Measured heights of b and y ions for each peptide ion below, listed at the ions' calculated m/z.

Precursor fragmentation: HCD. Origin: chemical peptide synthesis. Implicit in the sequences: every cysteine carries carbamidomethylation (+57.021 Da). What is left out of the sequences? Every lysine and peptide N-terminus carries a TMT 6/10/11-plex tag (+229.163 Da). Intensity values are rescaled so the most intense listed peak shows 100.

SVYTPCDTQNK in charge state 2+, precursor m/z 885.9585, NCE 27
317.202 26 b1
376.276 17 y1
416.271 47 b2
490.319 15 y2
546.271 8 y7^2
579.334 46 b3
596.795 2 y8^2
618.377 8 y3
680.382 100 b4
719.425 60 y4
834.452 6 y5
937.465 4 b6
994.482 3 y6
1052.492 36 b7
1091.535 77 y7
1153.540 3 b8
1192.583 21 y8
1281.598 3 b9
1355.646 16 y9
1395.641 4 b10
1454.715 6 y10

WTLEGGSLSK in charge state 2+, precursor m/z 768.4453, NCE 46
376.276 52 y1
416.250 100 b1
463.308 50 y2
517.297 82 b2
576.392 12 y3
630.381 22 b3
663.424 8 y4
720.445 8 y5
759.424 27 b4
777.467 25 y6
816.445 11 b5
873.467 14 b6
906.509 9 y7
960.499 11 b7
1019.593 4 y8
1120.641 4 y9

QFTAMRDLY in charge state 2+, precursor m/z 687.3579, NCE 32
182.081 8 y1
295.165 3 y2
358.229 35 b1
482.765 22 b6^2
505.297 16 b2
540.279 100 b7^2
566.293 5 y4
596.821 18 b8^2
606.345 55 b3
677.382 53 b4
697.334 4 y5
768.371 13 y6
808.422 23 b5
869.419 22 y7
1016.487 56 y8

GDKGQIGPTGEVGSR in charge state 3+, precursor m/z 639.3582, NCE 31
175.119 26 y1
262.151 1 y2
319.172 6 y3
380.242 9 b3^2
401.706 6 y8^2
402.219 32 b2
408.753 6 b4^2
418.241 48 y4
472.782 65 b5^2
529.324 78 b6^2
557.835 59 b7^2
606.361 3 b8^2
656.885 17 b9^2
685.396 13 b10^2
705.353 9 y7
749.917 100 b11^2
757.928 59 y13^2
799.451 26 b12^2
802.405 35 y8
815.442 7 y14^2
827.962 16 b13^2
859.427 59 y9
871.478 26 b14^2
944.557 7 b5
972.511 22 y10
1057.641 4 b6
1114.662 4 b7
1157.591 7 y12

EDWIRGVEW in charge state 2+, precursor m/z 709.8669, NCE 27
205.097 6 y1
334.140 3 y2
359.213 9 b1
465.256 26 b5^2
473.251 3 y7^2
474.240 70 b2
493.766 5 b6^2
543.301 13 b7^2
607.822 100 b8^2
646.331 5 y5
660.319 8 b3
759.415 7 y6
773.403 14 b4
929.504 3 b5
945.494 75 y7
1060.521 16 y8
1085.594 4 b7
1214.637 4 b8

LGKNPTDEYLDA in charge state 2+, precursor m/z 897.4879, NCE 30
205.082 2 y2
318.166 1 y3
343.254 8 b1
400.276 1 b2
535.342 9 b6^2
592.856 100 b7^2
657.377 64 b8^2
738.909 88 b9^2
757.534 4 b3
795.451 54 b10^2
852.964 98 b11^2
871.577 10 b4
923.399 3 y8
1069.677 1 b6
1184.704 3 b7
1313.747 3 b8
1451.722 3 y11
1476.810 2 b9

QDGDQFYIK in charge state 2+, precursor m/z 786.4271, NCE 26
358.229 39 b1
376.276 85 y1
473.256 90 b2
489.360 34 y2
530.277 6 b3
645.304 100 b4
652.423 30 y3
773.363 24 b5
799.492 18 y4
920.431 29 b6
927.550 58 y5
1042.577 5 y6
1083.495 31 b7
1099.599 47 y7
1196.578 30 b8
1214.625 28 y8

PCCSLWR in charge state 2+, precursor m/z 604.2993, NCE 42
175.119 100 y1
361.198 11 y2
474.282 7 y3
487.254 17 b2
561.314 12 y4
647.284 22 b3
721.345 8 y5
734.316 53 b4
847.400 21 b5
881.376 10 y6
1033.480 14 b6

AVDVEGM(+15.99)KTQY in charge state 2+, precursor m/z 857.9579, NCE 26
301.207 30 b1
400.276 28 b2
411.187 1 y3
515.303 100 b3
614.371 20 b4
652.868 14 b8^2
703.392 21 b9^2
743.414 37 b5
767.421 55 b10^2
768.445 19 y4
800.435 7 b6
915.481 2 y5
947.471 4 b7
972.502 19 y6
1101.545 12 y7
1200.613 30 y8
1315.640 14 y9
1414.708 8 y10

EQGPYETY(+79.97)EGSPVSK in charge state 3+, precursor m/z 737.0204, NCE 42
330.218 13 y4^2
359.213 19 b1
376.276 37 y1
463.308 100 y2
487.271 23 b2
544.293 55 b3
562.376 36 y3
641.346 7 b4
659.429 62 y4
746.461 7 y5
803.482 12 y6
804.409 33 b5
932.525 4 y7
933.452 24 b6
1034.499 11 b7

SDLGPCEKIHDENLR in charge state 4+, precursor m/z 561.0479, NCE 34
175.119 15 y1
392.191 46 y6^2
402.246 8 y3
418.577 8 y8^3
432.229 69 b2
531.289 31 y4
532.625 15 b10^3
545.313 31 b3
547.286 54 y11^3
566.293 23 y12^3
570.968 15 b11^3
602.335 100 b4
603.987 15 y13^3
627.362 15 y8^2
646.315 46 y5
651.996 8 b13^3
673.363 54 b8^2
691.883 15 y9^2
729.905 31 b9^2
771.898 23 y10^2
783.374 31 y6
820.425 15 y11^2

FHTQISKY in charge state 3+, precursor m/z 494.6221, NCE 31
182.081 7 y1
257.652 12 b2^2
308.176 13 b3^2
372.206 31 b4^2
377.239 15 b1
428.748 3 b5^2
434.260 9 y5^2
472.264 6 b6^2
514.298 31 b2
539.339 38 y2
615.345 19 b3
626.371 100 y3
739.455 53 y4
743.404 10 b4
856.488 1 b5
867.514 8 y5
968.561 2 y6